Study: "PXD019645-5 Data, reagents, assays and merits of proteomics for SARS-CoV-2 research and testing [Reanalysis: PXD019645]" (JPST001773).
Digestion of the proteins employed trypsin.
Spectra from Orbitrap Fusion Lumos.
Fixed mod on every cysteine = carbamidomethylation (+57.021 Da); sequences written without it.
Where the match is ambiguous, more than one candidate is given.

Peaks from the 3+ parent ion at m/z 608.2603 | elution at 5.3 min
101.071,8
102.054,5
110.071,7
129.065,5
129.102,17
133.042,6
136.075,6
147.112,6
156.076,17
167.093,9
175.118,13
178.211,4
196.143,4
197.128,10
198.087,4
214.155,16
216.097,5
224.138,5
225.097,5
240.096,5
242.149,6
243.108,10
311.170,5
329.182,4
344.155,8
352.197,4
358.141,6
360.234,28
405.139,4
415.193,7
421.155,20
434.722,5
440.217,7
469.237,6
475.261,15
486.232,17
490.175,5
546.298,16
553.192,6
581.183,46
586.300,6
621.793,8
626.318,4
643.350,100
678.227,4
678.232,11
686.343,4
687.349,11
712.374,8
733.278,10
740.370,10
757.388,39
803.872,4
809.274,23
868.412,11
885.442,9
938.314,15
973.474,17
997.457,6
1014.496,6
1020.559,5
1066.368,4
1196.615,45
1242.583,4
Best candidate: CPYCPMEQNPADGKR
Probability correct: 0.98
Modifications: only the fixed ones
Molecular formula: C74H115N23O25S3
Monoisotopic mass: 1821.7597 Da
Matched intensity: 60%
Cleavages seen: 11 of 14
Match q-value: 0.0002
Stretches of unproven order: C1-Y3, G13-K14
Annotation: 101.071 is immonium Q, 102.054 is immonium E, 133.042 is a1, 136.075 is immonium Y, 175.118 is y1, 243.108 is internal-QN, 358.141 is internal-PME, 360.234 is y3, 421.155 is b3, 434.722 is y8-NH3++, 469.237 is internal-PADGK, 475.261 is y4, 546.298 is y5, 553.192 is a4, 581.183 is b4, 621.793 is y11++, 626.318 is y6-NH3, 643.350 is y6, 678.232 is b5, 740.370 is y7-NH3, 757.388 is y7, 809.274 is b6, 868.412 is y8-NH3, 885.442 is y8, 938.314 is b7, 997.457 is y9-NH3, 1014.496 is y9, 1066.368 is b8, 1242.583 is y11